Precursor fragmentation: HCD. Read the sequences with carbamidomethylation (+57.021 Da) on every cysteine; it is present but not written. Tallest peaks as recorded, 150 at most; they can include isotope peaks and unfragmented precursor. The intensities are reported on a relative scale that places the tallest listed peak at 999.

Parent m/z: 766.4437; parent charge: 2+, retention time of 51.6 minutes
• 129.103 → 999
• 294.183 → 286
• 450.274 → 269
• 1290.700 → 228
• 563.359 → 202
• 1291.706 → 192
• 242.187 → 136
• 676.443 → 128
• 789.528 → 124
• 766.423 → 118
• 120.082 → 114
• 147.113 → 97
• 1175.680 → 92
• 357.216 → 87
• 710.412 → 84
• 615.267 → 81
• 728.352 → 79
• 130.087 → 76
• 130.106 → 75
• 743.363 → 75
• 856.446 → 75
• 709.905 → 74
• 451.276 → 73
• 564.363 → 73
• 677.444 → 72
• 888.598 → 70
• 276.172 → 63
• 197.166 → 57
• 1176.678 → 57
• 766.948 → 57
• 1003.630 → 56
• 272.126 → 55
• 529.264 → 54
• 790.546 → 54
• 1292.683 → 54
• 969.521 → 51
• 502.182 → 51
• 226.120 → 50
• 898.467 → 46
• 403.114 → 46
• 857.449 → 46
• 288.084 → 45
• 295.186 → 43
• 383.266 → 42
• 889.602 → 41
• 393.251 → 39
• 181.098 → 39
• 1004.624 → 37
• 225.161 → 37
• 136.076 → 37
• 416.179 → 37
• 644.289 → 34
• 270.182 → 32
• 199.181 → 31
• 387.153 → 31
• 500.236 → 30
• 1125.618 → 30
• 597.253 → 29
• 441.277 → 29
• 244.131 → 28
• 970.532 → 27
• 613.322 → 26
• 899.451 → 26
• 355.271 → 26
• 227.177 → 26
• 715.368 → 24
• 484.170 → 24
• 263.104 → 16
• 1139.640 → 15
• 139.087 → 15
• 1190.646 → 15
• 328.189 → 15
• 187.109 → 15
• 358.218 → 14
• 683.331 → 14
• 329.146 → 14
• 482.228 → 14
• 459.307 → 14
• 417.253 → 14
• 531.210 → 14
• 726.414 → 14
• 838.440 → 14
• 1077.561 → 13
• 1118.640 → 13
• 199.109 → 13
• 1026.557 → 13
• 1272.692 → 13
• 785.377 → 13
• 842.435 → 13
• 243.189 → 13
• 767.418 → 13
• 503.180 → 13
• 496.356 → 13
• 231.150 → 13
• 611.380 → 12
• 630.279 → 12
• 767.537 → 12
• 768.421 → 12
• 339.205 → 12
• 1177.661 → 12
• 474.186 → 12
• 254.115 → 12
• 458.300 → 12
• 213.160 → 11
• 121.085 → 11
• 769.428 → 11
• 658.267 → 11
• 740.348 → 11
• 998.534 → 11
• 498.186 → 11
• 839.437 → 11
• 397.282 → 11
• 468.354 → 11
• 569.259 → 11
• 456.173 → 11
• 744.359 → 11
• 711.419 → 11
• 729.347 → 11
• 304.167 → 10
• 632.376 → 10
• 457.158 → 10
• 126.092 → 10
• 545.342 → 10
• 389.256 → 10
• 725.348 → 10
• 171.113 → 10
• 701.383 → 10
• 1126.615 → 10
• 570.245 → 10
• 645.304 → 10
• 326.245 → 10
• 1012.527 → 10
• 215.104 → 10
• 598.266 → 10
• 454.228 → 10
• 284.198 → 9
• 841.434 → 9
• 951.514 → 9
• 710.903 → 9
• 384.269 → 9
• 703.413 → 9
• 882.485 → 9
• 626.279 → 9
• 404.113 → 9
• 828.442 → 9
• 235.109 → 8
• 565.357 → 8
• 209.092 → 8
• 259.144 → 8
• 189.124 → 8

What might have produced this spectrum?
LKDGDDVIIIGVFK
Est. probability: 0.99
Other candidates: n/a

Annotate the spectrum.
120.082: F immonium
121.085: F immonium M+1
129.103: y1-18
130.087: y1-17
130.106: y1-18 M+1
147.113: y1
171.113: internal IG
187.109: internal DV-28
199.181: internal II-28
213.160: internal VI
215.104: internal DV
225.161: b2-17
227.177: internal II
242.187: b2
243.189: b2 M+1
244.131: internal KD
270.182: internal IGV
276.172: y2-18
284.198: internal IIG
288.084: internal DGD
294.183: y2
295.186: y2 M+1
304.167: internal GVF
326.245: internal VII
328.189: internal DVI
339.205: b3-18
357.216: b3
358.218: b3 M+1
383.266: internal IIGV
384.269: internal IIGV M+1
387.153: internal GDDV
393.251: y3
397.282: internal IIIG
403.114: internal DGDD
416.179: internal KDGD
417.253: internal IGVF
441.277: internal DVII
450.274: y4
451.276: y4 M+1
529.264: b5
563.359: y5
564.363: y5 M+1
626.279: b6-18
644.289: b6
676.443: y6
677.444: y6 M+1
701.383: y13-17(2+)
709.905: y13(2+)
710.412: y13(2+) M+1
715.368: a7
725.348: b7-18
743.363: b7
744.359: b7 M+1
789.528: y7
838.440: b8-18
839.437: b8-18 M+1
856.446: b8
857.449: b8 M+1
888.598: y8
889.602: y8 M+1
951.514: b9-18
969.521: b9
970.532: b9 M+1
1003.630: y9
1139.640: b11
1175.680: y11
1176.678: y11 M+1
1272.692: y12-18
1290.700: y12
1291.706: y12 M+1

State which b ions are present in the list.
b2, b3, b5, b6, b7, b8, b9 and b11.

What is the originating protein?
Protein disulfide-isomerase A4 (PDIA4, P13667), residues 300 to 313.

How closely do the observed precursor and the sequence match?
The error is +4.6 ppm, given a calculated m/z of 766.4401.